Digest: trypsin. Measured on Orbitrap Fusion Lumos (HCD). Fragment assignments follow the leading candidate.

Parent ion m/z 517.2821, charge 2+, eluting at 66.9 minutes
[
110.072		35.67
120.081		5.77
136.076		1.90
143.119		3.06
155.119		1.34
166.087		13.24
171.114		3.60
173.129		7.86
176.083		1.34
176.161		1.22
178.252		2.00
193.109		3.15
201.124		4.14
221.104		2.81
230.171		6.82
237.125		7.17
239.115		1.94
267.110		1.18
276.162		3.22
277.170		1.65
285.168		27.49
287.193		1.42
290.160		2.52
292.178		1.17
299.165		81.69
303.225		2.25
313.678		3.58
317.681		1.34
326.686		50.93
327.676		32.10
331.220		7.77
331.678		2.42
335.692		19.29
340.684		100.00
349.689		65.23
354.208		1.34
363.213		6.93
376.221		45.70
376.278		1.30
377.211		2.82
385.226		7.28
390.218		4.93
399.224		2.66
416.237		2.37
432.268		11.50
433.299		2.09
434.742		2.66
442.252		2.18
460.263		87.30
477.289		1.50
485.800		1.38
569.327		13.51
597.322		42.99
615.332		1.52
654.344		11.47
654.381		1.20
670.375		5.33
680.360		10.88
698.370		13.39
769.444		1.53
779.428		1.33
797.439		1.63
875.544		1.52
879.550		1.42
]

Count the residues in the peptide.
Residue count: 7.

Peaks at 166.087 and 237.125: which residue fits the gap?
The gap equals 71.038 and corresponds to alanine (A), which has a residue mass of 71.037.

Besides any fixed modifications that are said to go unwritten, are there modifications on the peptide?
Yes, report a TMT 6/10/11-plex tag on the N-terminus.

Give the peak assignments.
mz,ion
166.087,y1
237.125,y2
331.220,b1
460.263,b2
597.322,b3
698.370,b4
349.689,b4^2
797.439,b5
399.224,b5^2
434.742,b6^2
442.252,b2-18
680.360,b4-18
340.684,b4-18^2
779.428,b5-18
390.218,b5-18^2
303.225,a1
432.268,a2
569.327,a3
670.375,a4
769.444,a5
143.119,internal VA-28
171.114,internal VA
173.129,internal TV-28
201.124,internal TV
221.104,internal HT-18
239.115,internal HT
267.110,internal EH
110.072,imm H
120.081,imm F
230.171,intact tag

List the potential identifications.
1) (tmt)-TEHTVAF 98%